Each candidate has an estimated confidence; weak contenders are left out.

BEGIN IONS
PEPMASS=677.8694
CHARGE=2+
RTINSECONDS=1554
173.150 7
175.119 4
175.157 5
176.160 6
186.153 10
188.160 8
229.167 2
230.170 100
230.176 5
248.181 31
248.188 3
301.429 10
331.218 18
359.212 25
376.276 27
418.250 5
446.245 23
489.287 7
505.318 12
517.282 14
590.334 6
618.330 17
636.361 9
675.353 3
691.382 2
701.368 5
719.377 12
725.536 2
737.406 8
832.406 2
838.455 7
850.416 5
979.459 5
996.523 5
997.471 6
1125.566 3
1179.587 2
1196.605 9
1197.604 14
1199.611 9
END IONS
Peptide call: (tmt)-ESATTMEK(tmt)
Estimated confidence: 0.99
Calculated mass: 1353.7216 Da
Error: +2.0 ppm
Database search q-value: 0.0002
Protein: HEAT repeat-containing protein 5B (Heatr5b, Q8C547)
Protein's organism: Mus musculus
Observed mass: 1353.724 Da
Residues the ladder does not order: none
Peak identities: 230.170 -> tag ion; 331.218 -> a1; 359.212 -> b1; 376.276 -> y1; 418.250 -> a2; 446.245 -> b2; 489.287 -> a3; 505.318 -> y2; 517.282 -> b3; 590.334 -> a4; 618.330 -> b4; 636.361 -> y3; 691.382 -> a5; 701.368 -> b5-18; 719.377 -> b5; 737.406 -> y4; 832.406 -> b6-18; 838.455 -> y5; 850.416 -> b6; 979.459 -> b7; 996.523 -> y7

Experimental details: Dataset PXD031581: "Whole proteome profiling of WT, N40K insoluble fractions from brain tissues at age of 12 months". The analysed material came from Mus musculus. The sample: run type: fraction series; material: hippocampus; time: 12 months of age; extract: RIPA-insoluble fraction (8 M urea, 2% SDS); tmt mix: wild type and N40K transgenic; fraction: 28. Protein cleavage by trypsin. Fragment spectra were generated by HCD and measured on Q Exactive HF.